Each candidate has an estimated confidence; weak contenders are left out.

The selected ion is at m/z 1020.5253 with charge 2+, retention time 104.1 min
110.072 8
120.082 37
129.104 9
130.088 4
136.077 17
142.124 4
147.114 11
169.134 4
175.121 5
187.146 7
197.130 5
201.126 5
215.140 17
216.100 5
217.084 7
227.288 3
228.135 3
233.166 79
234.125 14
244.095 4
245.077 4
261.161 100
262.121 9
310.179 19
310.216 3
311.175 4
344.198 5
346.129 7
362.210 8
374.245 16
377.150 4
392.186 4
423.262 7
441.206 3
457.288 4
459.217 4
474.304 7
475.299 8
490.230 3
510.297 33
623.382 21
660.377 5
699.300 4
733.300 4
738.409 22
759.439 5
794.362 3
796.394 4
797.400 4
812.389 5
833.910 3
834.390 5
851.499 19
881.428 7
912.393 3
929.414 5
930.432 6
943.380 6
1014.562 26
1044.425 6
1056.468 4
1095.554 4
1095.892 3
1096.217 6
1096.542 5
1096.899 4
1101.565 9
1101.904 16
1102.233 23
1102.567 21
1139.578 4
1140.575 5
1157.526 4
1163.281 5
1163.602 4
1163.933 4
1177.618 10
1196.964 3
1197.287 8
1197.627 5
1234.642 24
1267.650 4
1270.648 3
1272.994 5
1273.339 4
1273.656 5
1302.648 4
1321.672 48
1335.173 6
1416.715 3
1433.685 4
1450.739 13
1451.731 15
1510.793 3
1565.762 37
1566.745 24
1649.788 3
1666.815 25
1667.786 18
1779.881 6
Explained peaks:
m/z 261.161: b2+
m/z 233.166: a2+
m/z 1321.672: y11+
m/z 120.082: immonium F
m/z 1565.762: y13+
m/z 510.297: y4+
m/z 1014.562: y8+
m/z 1666.815: y14+
m/z 1234.642: y10+
m/z 738.409: y6+
m/z 623.382: y5+
m/z 310.179: y2+
m/z 851.499: y7+
m/z 136.077: immonium Y
m/z 215.140: internal LT
m/z 374.245: b3+
m/z 1451.731: y12+ isotope
m/z 1450.739: y12+
m/z 147.114: y1+
m/z 1177.618: y9+
m/z 129.104: y1-H2O+
m/z 475.299: b4+
m/z 362.210: internal FLT
m/z 881.428: y15-H2O++
m/z 187.146: internal LT-CO
m/z 346.129: internal TN(+0.98)E
m/z 217.084: internal TN(+0.98)
m/z 423.262: y3+
m/z 1779.881: y15+
m/z 197.130: internal LT-H2O
m/z 344.198: internal FLT-H2O
m/z 201.126: internal IS
m/z 392.186: internal YLD
m/z 457.288: b4-H2O+
m/z 130.088: y1-NH3+
m/z 1302.648: b11+
m/z 1433.685: y12-NH3+
m/z 245.077: internal N(+0.98)E
m/z 1649.788: y14-NH3+
m/z 833.910: y14++
Matches:
1. LFLTN(+0.98)ESGYYLDISLYK, 50%
2. LFITN(+0.98)ESGYYLDISLYK, 50%
Measured neutral mass: 2039.036 Da

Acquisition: The sample analysed here came from Homo sapiens. Conditions of this sample: material: RNA pull-down eluate; treatment: bait: biotinylated antisense HILPS RNA (control). Proteolysis was carried out with trypsin. Fragmentation was carried out by HCD, with Q Exactive as the instrument.